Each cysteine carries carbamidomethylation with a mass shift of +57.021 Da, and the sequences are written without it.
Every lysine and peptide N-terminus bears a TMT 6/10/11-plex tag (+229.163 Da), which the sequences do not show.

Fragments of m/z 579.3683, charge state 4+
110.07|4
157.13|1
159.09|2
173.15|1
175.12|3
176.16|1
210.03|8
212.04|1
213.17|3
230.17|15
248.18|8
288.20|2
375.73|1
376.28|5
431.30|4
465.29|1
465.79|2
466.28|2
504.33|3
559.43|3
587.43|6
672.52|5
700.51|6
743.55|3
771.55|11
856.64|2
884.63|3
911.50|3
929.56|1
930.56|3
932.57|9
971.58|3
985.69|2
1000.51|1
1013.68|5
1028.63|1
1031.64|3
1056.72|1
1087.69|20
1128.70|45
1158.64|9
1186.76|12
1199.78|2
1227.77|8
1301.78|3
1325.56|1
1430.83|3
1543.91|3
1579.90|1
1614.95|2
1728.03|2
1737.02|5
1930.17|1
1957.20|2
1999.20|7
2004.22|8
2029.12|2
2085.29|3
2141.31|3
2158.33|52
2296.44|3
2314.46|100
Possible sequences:
  KIALEDVPEKQK	99%
Modifications: only the fixed ones | Elemental formula: C94[13C]16H188N20[15N]4O28 | Theoretical neutral mass: 2313.4443 Da | Intensity explained: 63% | Backbone bonds with an ion: 10 of 11 | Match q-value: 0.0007 | Protein match: mRNA cap guanine-N(7) methyltransferase (RNMT, O43148) | Location: 128-139 | Organism: Homo sapiens | Neutral mass: 2313.444 Da | Residues the ladder does not order: P8-E9
Fragment ions: [(230.17, "intact tag"), (376.28, "y1"), (431.30, "y3^2"), (504.33, "y2"), (559.43, "a1"), (587.43, "b1"), (672.52, "a2"), (700.51, "b2"), (743.55, "a3"), (771.55, "b3"), (856.64, "a4"), (884.63, "b4"), (985.69, "a5"), (1013.68, "b5"), (1087.69, "y5"), (1128.70, "b6"), (1186.76, "y6"), (1199.78, "a7"), (1227.77, "b7"), (1301.78, "y7"), (1430.83, "y8"), (1543.91, "y9"), (1614.95, "y10"), (1728.03, "y11"), (2314.46, "p")]

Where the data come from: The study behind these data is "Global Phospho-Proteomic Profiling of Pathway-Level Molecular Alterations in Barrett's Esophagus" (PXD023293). Origin (species): Homo sapiens. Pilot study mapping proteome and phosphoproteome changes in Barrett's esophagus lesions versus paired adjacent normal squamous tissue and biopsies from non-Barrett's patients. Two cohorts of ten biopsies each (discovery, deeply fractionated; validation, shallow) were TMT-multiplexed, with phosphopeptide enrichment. The sample: material: esophageal biopsy; multiplexed: Barrett's esophagus, paired adjacent normal and non-Barrett's control biopsies. The protease here was trypsin. Instrument of acquisition: Q Exactive HF-X. The software merged each recognised isotope cluster into one peak at charge 1.